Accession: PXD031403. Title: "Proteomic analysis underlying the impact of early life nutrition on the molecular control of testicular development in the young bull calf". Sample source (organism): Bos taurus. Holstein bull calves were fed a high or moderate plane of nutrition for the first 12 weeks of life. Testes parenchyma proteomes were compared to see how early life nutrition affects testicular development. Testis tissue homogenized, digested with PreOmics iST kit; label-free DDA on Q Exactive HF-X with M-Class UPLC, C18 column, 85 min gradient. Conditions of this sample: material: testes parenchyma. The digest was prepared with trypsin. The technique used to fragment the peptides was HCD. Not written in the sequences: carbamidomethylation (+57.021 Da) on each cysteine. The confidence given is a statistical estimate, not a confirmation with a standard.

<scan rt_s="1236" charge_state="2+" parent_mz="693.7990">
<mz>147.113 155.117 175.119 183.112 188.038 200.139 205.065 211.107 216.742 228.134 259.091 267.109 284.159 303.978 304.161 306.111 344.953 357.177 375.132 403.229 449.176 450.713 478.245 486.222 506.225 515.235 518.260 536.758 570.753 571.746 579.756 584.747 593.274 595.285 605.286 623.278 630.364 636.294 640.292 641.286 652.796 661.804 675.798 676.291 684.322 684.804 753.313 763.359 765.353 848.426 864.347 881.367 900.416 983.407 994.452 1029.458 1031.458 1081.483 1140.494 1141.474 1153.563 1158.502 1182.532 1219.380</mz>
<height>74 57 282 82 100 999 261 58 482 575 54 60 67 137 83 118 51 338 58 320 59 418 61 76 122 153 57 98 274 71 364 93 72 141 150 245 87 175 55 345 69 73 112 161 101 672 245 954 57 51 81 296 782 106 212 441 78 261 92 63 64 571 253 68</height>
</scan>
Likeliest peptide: GM(ox)TSLQCDTTEK
Assignment confidence: near certain, 99%
Molecular formula: C53H91N15O24S2
Precursor error: +2.3 ppm
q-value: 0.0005
Protein: DCN1-like protein (DCUN1D4, A0AAA9RU93)
Protein positions: 178-189
Observed mass: 1385.583 Da
Order taken from the database: G1-M2, T9-E11
Peak annotations:
147.113: y1
478.245: y4
593.274: y5
753.313: y6
881.367: y7
994.452: y8
1081.483: y9
1182.532: y10
205.065: b2
306.111: b3
506.225: b5
864.347: y7-NH3
375.132: b4-H2O